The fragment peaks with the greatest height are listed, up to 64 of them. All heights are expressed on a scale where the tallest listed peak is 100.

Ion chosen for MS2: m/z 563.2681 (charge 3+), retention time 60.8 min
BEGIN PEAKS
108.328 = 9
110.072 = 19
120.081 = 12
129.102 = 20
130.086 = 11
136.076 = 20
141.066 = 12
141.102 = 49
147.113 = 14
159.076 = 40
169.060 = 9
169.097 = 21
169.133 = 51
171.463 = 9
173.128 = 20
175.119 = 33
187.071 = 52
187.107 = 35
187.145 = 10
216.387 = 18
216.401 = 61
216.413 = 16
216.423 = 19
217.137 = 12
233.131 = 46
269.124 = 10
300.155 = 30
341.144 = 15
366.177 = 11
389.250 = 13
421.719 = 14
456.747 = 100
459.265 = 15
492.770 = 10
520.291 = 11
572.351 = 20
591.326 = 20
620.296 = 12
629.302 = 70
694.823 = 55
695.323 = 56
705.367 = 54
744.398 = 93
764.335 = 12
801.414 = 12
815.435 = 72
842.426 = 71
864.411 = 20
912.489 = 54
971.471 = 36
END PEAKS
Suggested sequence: GEIMGGTAEHNAMITR, near certain, 99%
Formula: C68H114N22O24S2
Mass error: +0.4 ppm
Bonds covered: 10 of 15
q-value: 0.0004
Stretches of unproven order: G1-E2, G5-A8, I14-T15
Peak identities:
imm. H	110.072
a2	159.076
b2-H2O	169.060
y1	175.119
b2	187.071
b3	300.155
y3	389.250
y7++	421.719
y4	520.291
y5	591.326
y12-H2O++	620.296
y12++	629.302
y13++	694.823
y13++ 13C	695.323
y6	705.367
y7	842.426
y8	971.471
Likely co-fragmented peptide: DVPAGDIGVGAR (2+, m/z 563.80): y5 459.265, y6 572.351, y8 744.398, y9 815.435, y10 912.489

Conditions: Proteins were subjected to digestion with trypsin.